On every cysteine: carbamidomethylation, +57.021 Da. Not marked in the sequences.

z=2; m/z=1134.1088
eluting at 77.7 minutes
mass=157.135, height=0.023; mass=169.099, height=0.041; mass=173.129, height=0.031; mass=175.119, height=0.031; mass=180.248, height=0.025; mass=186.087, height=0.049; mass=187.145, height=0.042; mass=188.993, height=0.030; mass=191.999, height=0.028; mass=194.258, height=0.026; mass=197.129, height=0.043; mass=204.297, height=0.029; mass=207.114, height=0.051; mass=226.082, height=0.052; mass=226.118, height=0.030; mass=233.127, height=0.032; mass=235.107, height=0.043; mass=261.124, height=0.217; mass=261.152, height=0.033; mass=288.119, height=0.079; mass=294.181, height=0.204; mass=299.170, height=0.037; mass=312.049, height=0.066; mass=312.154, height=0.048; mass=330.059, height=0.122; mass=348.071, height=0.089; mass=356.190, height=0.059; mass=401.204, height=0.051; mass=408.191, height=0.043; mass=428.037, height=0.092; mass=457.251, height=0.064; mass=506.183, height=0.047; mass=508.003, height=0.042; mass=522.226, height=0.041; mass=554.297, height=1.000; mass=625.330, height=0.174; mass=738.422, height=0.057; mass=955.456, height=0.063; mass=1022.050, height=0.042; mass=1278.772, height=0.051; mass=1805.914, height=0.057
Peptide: ITDAYAQNAGIANLLLAPYFK 0.90
Mods: none
Monoisotopic mass: 2266.1998 Da
Precursor error: +1.4 ppm
Bonds covered: 6 of 20
Order not fixed by the main ion series: I1-A4, Y5-L15, F20-K21
Identified fragments:
m/z 169.099: int(AP)
m/z 186.087: int(NA)
m/z 187.145: a2
m/z 197.129: b2-H2O
m/z 207.114: int(AY-CO)
m/z 233.127: int(PY-CO)
m/z 235.107: int(AY)
m/z 261.124: int(PY)
m/z 288.119: int(TDA)
m/z 294.181: y2
m/z 299.170: int(IAN)
m/z 312.154: b3-H2O
m/z 401.204: b4
m/z 408.191: int(PYF)
m/z 457.251: y3
m/z 554.297: y4
m/z 625.330: y5
m/z 738.422: y6

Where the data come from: Protein digestion was performed with trypsin.